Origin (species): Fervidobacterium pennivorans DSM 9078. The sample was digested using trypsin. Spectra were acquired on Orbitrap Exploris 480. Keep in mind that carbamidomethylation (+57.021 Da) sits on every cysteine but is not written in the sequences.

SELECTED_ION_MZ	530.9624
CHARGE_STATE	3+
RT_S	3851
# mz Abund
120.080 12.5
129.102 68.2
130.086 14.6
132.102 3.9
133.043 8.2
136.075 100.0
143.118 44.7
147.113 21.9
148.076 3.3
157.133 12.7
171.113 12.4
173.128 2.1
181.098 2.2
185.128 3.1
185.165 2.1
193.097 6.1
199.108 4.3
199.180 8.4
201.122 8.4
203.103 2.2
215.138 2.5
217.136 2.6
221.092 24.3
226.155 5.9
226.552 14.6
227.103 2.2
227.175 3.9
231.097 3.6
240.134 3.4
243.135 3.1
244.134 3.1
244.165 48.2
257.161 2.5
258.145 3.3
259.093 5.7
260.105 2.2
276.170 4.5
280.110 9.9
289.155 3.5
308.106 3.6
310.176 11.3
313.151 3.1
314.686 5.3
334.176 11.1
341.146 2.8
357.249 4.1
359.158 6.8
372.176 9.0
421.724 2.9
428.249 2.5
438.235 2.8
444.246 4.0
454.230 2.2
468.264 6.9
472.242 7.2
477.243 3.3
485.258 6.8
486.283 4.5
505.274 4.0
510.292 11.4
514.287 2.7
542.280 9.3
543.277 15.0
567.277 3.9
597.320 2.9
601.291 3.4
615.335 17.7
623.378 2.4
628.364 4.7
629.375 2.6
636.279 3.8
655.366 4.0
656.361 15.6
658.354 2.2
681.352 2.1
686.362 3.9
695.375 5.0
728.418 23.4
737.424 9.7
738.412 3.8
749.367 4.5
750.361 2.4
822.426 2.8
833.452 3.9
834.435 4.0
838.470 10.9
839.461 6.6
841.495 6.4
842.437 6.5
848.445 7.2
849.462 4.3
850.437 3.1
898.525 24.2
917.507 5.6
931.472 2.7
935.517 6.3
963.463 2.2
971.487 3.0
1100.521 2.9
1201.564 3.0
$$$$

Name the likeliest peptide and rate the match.
ALKDDIPTNISLYK (confident)

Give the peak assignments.
147.113	y1
310.176	y2
510.292	y4
623.378	y5
737.424	y6
838.470	y7
935.517	y8
468.264	y8++
185.128	b2
428.249	b4
543.277	b5
656.361	b6
129.102	y1-H2O
130.086	y1-NH3
917.507	y8-H2O
157.133	a2
628.364	a6
313.151	PTN internal
359.158	KDD internal
472.242	LKDD internal
136.075	imm. Y
Apparently also in the isolation window: YGLIEEIPK [z=2] - b2 221.092, y2 244.165, b3 334.176, y3 357.249, y5 615.335, y6 728.418, y8 898.525